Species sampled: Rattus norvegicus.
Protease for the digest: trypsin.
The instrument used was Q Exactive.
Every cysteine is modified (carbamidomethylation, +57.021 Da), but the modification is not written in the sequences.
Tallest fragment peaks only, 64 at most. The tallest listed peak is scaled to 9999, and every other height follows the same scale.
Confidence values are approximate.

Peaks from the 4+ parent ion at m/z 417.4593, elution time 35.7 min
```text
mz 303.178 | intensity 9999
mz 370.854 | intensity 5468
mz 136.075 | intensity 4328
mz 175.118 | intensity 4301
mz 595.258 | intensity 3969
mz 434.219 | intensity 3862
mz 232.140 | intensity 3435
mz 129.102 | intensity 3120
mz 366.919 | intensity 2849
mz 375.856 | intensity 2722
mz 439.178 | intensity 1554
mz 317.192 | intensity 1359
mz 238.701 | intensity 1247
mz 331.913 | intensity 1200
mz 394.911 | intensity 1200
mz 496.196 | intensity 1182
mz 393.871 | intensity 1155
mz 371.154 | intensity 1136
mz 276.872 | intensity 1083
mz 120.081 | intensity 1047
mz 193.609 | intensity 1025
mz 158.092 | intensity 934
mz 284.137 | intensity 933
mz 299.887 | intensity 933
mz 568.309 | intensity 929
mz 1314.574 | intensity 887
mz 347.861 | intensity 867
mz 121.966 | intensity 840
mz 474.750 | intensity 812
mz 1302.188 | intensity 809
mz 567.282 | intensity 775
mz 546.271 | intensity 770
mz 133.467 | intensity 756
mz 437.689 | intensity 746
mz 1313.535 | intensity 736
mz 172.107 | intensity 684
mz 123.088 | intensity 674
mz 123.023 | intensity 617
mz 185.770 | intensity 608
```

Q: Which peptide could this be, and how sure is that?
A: {"DWHGVPGKVDAAMAGR": "almost certain, 99%"}

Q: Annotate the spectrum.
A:
* 158.092 = y1-NH3
* 175.118 = y1
* 232.140 = y2
* 303.178 = y3
* 434.219 = y4
* 439.178 = b3
* 496.196 = b4
* 546.271 = b10++
* 568.309 = PGKVDA internal
* 595.258 = b5